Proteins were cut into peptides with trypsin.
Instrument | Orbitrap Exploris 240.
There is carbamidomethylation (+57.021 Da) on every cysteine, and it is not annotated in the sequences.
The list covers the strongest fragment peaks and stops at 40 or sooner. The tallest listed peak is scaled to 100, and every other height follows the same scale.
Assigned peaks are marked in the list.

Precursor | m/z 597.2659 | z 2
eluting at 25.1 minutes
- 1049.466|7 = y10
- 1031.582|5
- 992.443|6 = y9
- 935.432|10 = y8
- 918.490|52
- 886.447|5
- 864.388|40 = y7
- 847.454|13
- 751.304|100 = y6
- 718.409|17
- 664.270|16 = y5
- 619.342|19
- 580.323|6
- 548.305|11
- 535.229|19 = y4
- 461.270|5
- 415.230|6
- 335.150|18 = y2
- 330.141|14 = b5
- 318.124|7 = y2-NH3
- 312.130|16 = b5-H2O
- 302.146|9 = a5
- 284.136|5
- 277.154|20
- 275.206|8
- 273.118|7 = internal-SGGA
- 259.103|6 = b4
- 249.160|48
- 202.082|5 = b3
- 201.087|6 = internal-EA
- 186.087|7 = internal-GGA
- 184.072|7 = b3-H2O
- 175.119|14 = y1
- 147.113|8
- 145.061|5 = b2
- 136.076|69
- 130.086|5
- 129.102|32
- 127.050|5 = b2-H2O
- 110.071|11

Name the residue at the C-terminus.
R, that is, arginine.

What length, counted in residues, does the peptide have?
12 residues.

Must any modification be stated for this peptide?
No, there is none to report.

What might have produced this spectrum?
- GSGGAISEAECR [secure]
Apparently also in the isolation window: YLAEVASGEKK (2+), giving 147.11 = y1, 275.21 = y2, 277.15 = b2, 461.27 = y4, 548.31 = y5, 619.34 = y6, 718.41 = y7, 847.45 = y8, 918.49 = y9